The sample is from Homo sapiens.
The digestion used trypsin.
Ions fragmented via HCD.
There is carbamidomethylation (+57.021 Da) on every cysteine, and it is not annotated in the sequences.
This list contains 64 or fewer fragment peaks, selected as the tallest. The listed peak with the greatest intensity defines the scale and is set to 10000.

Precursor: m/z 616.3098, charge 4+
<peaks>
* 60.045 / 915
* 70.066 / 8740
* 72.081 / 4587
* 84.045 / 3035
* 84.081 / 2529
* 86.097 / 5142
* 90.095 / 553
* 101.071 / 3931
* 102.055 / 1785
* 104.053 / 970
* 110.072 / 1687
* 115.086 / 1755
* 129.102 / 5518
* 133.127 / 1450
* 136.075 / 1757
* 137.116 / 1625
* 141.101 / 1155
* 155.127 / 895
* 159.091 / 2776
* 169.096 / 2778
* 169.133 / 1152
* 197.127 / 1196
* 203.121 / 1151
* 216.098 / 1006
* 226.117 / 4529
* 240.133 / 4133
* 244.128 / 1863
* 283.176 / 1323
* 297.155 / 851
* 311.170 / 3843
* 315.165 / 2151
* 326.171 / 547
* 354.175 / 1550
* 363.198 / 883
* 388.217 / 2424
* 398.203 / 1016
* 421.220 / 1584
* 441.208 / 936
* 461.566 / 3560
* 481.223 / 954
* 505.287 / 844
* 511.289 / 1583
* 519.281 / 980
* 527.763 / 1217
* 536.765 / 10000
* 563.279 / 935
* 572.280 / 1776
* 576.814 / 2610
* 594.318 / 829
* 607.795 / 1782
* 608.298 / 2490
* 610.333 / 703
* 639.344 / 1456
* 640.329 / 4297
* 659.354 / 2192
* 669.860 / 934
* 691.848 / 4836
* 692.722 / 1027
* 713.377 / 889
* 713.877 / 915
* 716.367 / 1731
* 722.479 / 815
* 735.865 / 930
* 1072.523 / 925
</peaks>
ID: DKAPVQ[+0.9840]PQQSPAAAPGGTDEKPSGK (confidence 0.40) / DKAPVQPQ[+0.9840]QSPAAAPGGTDEKPSGK (confidence 0.25) / DKAPVQPQQ[+0.9840]SPAAAPGGTDEKPSGK (confidence 0.20) / DKAPVQPQQSPAAAPGGTDEKPSGK as its M+1 isotope (confidence 0.10)
From protein: 26S proteasome non-ATPase regulatory subunit 2 (PSMD2, Q13200)
Protein positions: 7-31
Taxon: Homo sapiens
Measured neutral mass: 2461.210 Da
Ions assigned, assuming the first: imm S (60.05), imm P (70.07), imm V (72.08), imm E-H2O (84.05), imm K-NH3 (84.08), imm Q (101.07), imm E (102.06), y1-H2O (129.10), int AP-CO (141.10), int AP (169.10), int PV-CO (169.13), int PV (197.13), int QS (216.10), b2-H2O (226.12), int PAA (240.13), b2 (244.13), b3-H2O (297.16), int PAAA (311.17), b3 (315.17), int PVQ[+0.9840] (326.17), int PQQ (354.18), y4 (388.22), int PQQS (441.21), y15^3 (461.57), b5 (511.29), y11-H2O^2 (527.76), y11^2 (536.77), y12-H2O^2 (563.28), y12^2 (572.28), y13^2 (607.80), y19^3 (608.30), b6 (640.33), y15^2 (691.85), b15-NH3^2 (735.87), y11 (1072.52)